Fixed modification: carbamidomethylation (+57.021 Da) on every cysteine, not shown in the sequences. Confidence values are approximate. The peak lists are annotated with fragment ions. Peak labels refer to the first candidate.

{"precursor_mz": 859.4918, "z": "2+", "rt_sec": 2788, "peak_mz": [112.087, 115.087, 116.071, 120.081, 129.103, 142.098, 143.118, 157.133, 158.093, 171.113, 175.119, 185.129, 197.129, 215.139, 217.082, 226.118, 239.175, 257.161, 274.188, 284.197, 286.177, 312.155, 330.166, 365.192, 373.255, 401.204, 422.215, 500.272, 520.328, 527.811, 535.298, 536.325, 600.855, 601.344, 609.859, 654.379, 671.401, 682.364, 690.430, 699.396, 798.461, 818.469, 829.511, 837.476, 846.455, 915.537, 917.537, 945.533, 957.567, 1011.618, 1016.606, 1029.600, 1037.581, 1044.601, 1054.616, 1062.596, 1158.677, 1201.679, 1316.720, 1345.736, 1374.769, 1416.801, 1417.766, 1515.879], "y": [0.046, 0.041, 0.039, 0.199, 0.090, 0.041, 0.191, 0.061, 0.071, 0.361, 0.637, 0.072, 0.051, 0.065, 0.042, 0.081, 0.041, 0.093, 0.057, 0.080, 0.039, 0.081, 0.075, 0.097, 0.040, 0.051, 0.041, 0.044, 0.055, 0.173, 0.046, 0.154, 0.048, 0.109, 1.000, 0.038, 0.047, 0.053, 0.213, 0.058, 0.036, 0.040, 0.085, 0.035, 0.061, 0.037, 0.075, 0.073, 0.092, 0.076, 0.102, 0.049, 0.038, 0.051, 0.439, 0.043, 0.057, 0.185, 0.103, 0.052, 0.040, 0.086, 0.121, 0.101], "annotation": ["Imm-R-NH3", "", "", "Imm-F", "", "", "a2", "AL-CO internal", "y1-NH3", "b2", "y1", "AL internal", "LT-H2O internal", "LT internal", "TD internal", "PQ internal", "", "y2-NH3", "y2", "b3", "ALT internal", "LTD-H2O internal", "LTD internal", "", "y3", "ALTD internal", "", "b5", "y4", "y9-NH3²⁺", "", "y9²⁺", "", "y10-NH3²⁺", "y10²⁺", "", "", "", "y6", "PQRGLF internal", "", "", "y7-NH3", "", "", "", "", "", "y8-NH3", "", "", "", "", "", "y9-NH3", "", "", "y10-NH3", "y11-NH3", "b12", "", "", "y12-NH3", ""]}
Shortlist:
1. VALTDFPQRGLFVVR - 0.99
PTMs: none
Mass error: +0.9 ppm
Intensity explained: 76%
Order not fixed by the main ion series: V1-A2, T4-D5, P7-R9, G10-L11

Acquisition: Sample details: run type: standard. For these spectra the fragmentation method was HCD. Material: synthetic peptides.